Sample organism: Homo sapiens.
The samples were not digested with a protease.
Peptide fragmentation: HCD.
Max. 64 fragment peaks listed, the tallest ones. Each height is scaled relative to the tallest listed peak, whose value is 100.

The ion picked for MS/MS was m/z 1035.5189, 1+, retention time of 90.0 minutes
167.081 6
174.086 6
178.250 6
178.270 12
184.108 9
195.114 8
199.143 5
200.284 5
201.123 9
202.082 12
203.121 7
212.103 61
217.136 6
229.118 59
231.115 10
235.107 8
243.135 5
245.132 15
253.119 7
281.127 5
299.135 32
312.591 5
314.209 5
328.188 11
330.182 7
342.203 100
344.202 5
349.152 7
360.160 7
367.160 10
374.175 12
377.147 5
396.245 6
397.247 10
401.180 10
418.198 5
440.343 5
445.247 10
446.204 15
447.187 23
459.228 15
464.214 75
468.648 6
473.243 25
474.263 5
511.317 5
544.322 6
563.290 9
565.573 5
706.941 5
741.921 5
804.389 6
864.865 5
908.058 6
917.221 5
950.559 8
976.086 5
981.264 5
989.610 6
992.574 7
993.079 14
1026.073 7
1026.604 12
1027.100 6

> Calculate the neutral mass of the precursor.
1034.512 Da, obtained as 1 × (m/z − 1.00728).

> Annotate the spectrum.
174.086 is internal-NS-CO | 184.108 is internal-PN-CO | 201.123 is a(2) | 202.082 is internal-NS | 203.121 is internal-MV-CO | 212.103 is internal-PN | 217.136 is internal-IM-CO | 229.118 is b(2) | 231.115 is internal-MV | 235.107 is y(2)-H2O | 243.135 is internal-EI | 245.132 is internal-IM | 253.119 is y(2) | 281.127 is internal-PNS-H2O | 299.135 is internal-PNS | 314.209 is a(3) | 342.203 is b(3) | 344.202 is internal-IMV | 349.152 is y(3)-H2O | 367.160 is y(3) | 374.175 is internal-EIM | 445.247 is a(4) | 446.204 is y(4)-H2O | 447.187 is y(4)-NH3 | 464.214 is y(4) | 473.243 is b(4)

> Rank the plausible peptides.
VEIMVPNSF
Estimated probability: 99%
Other candidates: -